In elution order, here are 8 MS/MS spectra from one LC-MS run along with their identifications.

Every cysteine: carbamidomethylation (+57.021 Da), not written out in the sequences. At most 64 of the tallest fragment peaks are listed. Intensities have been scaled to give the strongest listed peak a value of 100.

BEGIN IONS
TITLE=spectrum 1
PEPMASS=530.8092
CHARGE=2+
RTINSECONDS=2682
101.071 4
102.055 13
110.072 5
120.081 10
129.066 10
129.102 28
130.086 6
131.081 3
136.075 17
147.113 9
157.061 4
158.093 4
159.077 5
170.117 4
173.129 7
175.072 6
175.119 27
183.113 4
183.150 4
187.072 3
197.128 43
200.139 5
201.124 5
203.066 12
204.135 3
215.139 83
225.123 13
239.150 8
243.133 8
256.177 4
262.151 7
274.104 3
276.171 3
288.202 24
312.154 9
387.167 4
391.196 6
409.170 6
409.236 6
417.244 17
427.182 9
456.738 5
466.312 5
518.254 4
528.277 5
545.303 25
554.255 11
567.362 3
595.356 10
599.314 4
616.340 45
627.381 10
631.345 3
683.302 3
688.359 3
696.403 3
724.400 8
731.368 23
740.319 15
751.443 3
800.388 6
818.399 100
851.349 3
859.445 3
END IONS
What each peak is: y1 147.113 | y6 627.381 | b2 159.077 | y1-H2O 129.102 | y1-NH3 130.086 | a2 131.081 | imm. F 120.081
Proposed sequence: SAFKPVLGNK [highly likely, 90%]
Molecular formula: C49H81N13O13
Calculated mass: 1059.6077 Da
Likely co-fragmented peptide: EISDAQEIR, 2+, precursor 530.77. Ions: y1 175.119 | b2 243.133 | y2 288.202 | y3 417.244 | y4 545.303 | y5 616.340 | y6 731.368 | y7 818.399

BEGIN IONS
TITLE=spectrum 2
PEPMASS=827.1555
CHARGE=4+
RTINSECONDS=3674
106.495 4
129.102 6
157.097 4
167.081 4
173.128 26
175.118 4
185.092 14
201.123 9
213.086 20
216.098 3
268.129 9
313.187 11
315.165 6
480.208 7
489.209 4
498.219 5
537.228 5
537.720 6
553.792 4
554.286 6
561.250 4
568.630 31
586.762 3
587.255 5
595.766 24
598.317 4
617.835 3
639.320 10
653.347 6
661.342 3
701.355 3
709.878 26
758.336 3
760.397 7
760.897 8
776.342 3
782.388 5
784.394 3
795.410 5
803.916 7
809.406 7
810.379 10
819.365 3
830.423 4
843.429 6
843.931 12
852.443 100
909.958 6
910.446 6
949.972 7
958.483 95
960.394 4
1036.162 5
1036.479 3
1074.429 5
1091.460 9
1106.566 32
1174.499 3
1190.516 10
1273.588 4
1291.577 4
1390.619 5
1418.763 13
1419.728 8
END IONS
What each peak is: y1 175.118 | y5 653.347 | y6 782.388 | y9 1106.566 | y9²⁺ 553.792 | y10²⁺ 617.835 | y12²⁺ 709.878 | y13²⁺ 760.397 | y14²⁺ 803.916 | y15²⁺ 852.443 | y15³⁺ 568.630 | y16²⁺ 909.958 | y17²⁺ 958.483 | y17³⁺ 639.320 | b2 201.123 | b13 1291.577 | y12-NH3²⁺ 701.355 | y14-NH3²⁺ 795.410 | y15-H2O²⁺ 843.429 | y15-NH3²⁺ 843.931 | y17-NH3²⁺ 949.972 | a2 173.128 | PS-CO internal 157.097 | PS-H2O internal 167.081 | PS internal 185.092 | PD internal 213.086 | TN internal 216.098 | PSK internal 313.187 | PDPST internal 498.219 | PSSSTT internal 561.250 | PSTPSK internal 598.317 | y13²⁺ M+1 760.897
Proposed sequence: SLPSSSTTNTNSNVPDPSTPSKPNLEVNHQR [almost certain, 99%]
Molecular formula: C136H221N43O53
Calculated mass: 3304.5920 Da

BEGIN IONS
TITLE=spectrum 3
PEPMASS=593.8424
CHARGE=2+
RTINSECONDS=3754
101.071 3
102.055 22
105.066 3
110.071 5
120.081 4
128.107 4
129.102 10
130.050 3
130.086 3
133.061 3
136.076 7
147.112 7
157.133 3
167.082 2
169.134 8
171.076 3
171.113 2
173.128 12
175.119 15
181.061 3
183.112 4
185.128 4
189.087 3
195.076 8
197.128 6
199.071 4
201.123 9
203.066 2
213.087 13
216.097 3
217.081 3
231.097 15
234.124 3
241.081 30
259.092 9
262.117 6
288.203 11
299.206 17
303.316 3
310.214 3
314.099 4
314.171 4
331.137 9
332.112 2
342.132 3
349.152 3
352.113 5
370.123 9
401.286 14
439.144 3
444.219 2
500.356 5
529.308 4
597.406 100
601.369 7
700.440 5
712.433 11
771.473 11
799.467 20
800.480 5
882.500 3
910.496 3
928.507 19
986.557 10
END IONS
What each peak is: y1 147.112 | y5 601.369 | y6 700.440 | y7 771.473 | y9 986.557 | b2 201.123 | y1-H2O 129.102 | y1-NH3 130.086 | y8-NH3 882.500 | b2-H2O 183.112 | a2 173.128 | imm. Q 101.071
Proposed sequence: VTSQAVNNLIK [highly likely, 90%]
Molecular formula: C51H91N15O17
Calculated mass: 1185.6717 Da

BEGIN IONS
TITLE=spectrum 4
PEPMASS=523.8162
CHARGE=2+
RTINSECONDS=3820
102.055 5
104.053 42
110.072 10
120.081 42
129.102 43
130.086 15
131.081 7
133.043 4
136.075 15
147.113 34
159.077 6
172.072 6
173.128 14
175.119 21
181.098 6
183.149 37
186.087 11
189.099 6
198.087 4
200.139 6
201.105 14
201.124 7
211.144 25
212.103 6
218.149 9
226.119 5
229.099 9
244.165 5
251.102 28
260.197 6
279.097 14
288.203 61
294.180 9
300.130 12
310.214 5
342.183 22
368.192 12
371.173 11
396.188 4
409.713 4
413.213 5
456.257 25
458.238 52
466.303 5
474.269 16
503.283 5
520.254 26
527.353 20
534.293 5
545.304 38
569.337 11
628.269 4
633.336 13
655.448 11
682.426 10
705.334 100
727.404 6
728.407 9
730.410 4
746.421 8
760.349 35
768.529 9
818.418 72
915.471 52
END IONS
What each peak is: y1 147.113 | y2 218.149 | y5 527.353 | y6 655.448 | y7 768.529 | y8²⁺ 466.303 | b2 279.097 | b6 730.410 | y1-H2O 129.102 | y1-NH3 130.086 | y2-H2O 200.139 | y2-NH3 201.124 | a2 251.102 | imm. Y 136.075
Proposed sequence: DYLKPLVAK [highly likely, 90%]
Molecular formula: C50H83N11O13
Calculated mass: 1045.6172 Da

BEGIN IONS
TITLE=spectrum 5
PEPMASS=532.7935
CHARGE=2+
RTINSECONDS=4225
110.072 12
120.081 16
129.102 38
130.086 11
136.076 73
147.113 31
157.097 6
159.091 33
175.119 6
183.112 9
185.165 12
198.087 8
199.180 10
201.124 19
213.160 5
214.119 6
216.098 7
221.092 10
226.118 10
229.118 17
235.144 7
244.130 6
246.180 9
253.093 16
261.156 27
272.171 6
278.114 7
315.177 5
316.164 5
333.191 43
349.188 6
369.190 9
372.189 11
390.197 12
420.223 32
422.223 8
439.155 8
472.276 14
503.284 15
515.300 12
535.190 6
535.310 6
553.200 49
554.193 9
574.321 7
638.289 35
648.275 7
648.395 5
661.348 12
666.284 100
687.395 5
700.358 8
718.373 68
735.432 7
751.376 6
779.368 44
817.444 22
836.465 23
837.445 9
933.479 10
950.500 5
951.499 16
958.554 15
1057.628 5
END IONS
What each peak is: y1 147.113 | y4 422.223 | y5 535.310 | y6 648.395 | y7 735.432 | y8 836.465 | y9 951.499 | b2 229.118 | y1-H2O 129.102 | y1-NH3 130.086 | y9-H2O 933.479 | a2 201.124
Proposed sequence: IDTSLLTSSK [highly likely, 90%]
Molecular formula: C45H81N11O18
Calculated mass: 1063.5761 Da
Likely co-fragmented peptide: DHGEGGIIVGSALENK, 3+, precursor 532.61. Ions: b2 253.093 | y2 261.156 | y3 390.197 | b4 439.155 | y4 503.284 | b6 553.200 | y5 574.321 | y6 661.348 | b7 666.284 | y7 718.373 | b8 779.368 | y8 817.444

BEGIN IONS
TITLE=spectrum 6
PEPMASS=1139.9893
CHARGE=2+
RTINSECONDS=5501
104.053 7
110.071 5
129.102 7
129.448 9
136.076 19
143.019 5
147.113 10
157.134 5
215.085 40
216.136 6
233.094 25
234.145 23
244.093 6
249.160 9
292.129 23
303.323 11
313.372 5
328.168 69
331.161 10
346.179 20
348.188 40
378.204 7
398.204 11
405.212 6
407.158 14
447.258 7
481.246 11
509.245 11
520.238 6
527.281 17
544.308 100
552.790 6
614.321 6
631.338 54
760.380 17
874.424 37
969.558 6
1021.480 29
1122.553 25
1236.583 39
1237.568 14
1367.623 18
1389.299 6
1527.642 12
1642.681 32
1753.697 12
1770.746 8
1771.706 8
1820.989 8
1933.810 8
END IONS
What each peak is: y1 147.113 | y2 234.145 | y3 348.188 | y4 447.258 | y5 544.308 | y6 631.338 | y7 760.380 | y8 874.424 | y9 1021.480 | y10 1122.553 | y11 1236.583 | y12 1367.623 | y13 1527.642 | y14 1642.681 | y15 1770.746 | y16 1933.810 | b2 233.094 | b3 346.179 | b4 509.245 | y1-H2O 129.102 | y2-H2O 216.136 | y3-NH3 331.161 | y5-NH3 527.281 | y6-NH3 614.321 | y15-NH3 1753.697 | b2-H2O 215.085 | b3-H2O 328.168 | a4 481.246 | QD internal 244.093 | YQ internal 292.129 | TIY internal 378.204 | SPVN internal 398.204 | IYQ internal 405.212 | YQD internal 407.158 | IYQD internal 520.238 | imm. M 104.053 | imm. Y 136.076
Proposed sequence: MTIYQDCMNTFNESPVNSK [almost certain, 99%]
Molecular formula: C95H147N25O34S3
Calculated mass: 2277.9704 Da

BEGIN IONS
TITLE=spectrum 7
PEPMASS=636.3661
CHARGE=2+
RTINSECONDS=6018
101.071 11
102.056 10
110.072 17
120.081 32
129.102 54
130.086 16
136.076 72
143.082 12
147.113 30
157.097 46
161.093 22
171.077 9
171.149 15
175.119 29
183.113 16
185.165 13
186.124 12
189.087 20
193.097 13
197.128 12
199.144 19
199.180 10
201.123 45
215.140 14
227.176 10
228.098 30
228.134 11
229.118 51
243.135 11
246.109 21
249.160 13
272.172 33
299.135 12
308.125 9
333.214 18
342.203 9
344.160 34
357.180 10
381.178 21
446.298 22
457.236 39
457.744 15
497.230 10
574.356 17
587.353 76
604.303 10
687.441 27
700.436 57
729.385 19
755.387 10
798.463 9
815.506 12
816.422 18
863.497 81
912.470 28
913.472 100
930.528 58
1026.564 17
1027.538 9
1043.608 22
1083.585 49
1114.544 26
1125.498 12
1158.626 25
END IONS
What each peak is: y1 147.113 | y3 333.214 | y4 446.298 | y5 574.356 | y6 687.441 | y7 815.506 | y8 930.528 | y9 1043.608 | b2 229.118 | b3 342.203 | y1-H2O 129.102 | y1-NH3 130.086 | a2 201.123 | IDQ internal 357.180 | imm. Q 101.071
Proposed sequence: LDIDQLQLSVK [almost certain, 99%]
Molecular formula: C56H98N14O19
Calculated mass: 1270.7133 Da

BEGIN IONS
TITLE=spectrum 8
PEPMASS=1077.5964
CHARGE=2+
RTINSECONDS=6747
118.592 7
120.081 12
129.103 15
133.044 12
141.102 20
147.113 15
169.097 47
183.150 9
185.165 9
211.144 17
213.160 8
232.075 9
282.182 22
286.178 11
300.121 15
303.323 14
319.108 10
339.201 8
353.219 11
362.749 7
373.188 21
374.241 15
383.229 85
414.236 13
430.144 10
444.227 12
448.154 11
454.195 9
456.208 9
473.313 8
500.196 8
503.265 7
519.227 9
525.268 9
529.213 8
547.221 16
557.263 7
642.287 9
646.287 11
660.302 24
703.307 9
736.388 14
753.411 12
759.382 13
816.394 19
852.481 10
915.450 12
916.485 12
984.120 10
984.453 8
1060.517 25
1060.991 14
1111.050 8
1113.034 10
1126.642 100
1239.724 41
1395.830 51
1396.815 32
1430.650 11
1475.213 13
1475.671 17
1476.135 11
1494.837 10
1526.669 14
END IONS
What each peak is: y1 147.113 | y3 374.241 | y4 473.313 | y10 1126.642 | y11 1239.724 | y13 1395.830 | b2 213.160 | b3 373.188 | b4 444.227 | b6 660.302 | b7 759.382 | b8 816.394 | b9 915.450 | y1-H2O 129.103 | b6-H2O 642.287 | a2 185.165 | CAS internal 319.108 | NSLV internal 414.236 | CASE internal 448.154 | imm. C(cam) 133.044
Proposed sequence: VICASEVGVIPIENSLVVQK [almost certain, 99%]
Molecular formula: C95H164N24O30S
Calculated mass: 2153.1766 Da

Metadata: The peptides come from proteins digested with trypsin. Precursors were fragmented using HCD.